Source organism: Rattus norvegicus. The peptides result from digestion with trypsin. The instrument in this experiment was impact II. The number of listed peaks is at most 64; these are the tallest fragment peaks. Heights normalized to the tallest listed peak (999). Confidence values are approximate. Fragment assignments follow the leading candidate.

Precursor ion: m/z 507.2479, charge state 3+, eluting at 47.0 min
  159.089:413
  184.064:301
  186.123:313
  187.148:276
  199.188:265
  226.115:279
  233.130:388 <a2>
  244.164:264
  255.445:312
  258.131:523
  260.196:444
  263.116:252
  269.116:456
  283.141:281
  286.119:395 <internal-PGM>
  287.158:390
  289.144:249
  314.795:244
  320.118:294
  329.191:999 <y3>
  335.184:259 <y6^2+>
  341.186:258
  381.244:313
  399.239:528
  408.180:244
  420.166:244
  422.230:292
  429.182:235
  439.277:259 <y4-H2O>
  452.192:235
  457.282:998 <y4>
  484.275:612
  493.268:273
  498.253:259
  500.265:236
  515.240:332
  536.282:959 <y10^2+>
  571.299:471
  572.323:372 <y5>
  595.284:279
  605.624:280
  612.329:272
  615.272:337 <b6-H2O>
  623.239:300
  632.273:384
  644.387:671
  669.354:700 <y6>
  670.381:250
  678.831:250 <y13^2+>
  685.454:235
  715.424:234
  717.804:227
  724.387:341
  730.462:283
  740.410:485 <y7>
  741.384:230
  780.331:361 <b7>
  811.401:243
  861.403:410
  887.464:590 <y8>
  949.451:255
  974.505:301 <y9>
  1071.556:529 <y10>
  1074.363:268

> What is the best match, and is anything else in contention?
YPGMPSFAPDKPGR (prob. 0.99)

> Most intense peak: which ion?
Identity of m/z 329.191: y3 - the last 3 residues (PGR), charge 1+.